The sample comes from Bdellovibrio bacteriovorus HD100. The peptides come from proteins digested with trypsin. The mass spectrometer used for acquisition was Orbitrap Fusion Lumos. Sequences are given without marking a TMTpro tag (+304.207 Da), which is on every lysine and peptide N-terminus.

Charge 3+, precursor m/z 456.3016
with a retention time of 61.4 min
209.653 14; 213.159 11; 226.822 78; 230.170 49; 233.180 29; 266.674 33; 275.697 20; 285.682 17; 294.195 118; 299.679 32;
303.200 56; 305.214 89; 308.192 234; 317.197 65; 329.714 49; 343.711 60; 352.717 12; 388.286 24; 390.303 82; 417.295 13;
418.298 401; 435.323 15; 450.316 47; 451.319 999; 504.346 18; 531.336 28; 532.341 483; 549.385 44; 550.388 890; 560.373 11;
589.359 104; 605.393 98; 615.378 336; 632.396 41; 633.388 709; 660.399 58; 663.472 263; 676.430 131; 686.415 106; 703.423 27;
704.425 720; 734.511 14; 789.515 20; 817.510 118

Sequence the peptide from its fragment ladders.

Given a precursor m/z of 456.3016 and a charge of 3+, the neutral mass equals 1365.883 Da.

With water plus a proton (19.018) as the starting point, the y ladder from the C-terminus reads:
y1 451.319: +432.301 = K(+304.21)
y2 550.388: +99.069 = V
y3 663.472: +113.084 = L/I
y4 734.511: +71.039 = A
Gap between the last y ion and the whole peptide (MH+): 632.38 = an unresolved gap

Beginning at a proton (1.007), read the b ions from the N-terminus:
b1 418.298: +417.291 = L/I with the terminal +304.21
b2 532.341: +114.043 = N
b3 633.388: +101.047 = T
b4 704.425: +71.037 = A
b5 817.510: +113.085 = L/I
End of the b ladder to MH+ - H2O: 531.37 = a gap that may be K(+304.21) + V (this step gives no order)

INTAIVK is the matched peptide, and its calculated mass is 1365.884 Da. Note that the steps do not separate L from I.

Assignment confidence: near certain
Fragment assignments:
451.319: y1
550.388: y2
704.425: b4
633.388: b3
532.341: b2
418.298: b1
615.378: b3-H2O
663.472: y3
676.430: a4
817.510: b5
686.415: b4-H2O
605.393: a3
305.214: intact tag
390.303: a1
789.515: a5
275.697: y2^2+
504.346: a2
734.511: y4
213.159: int. IV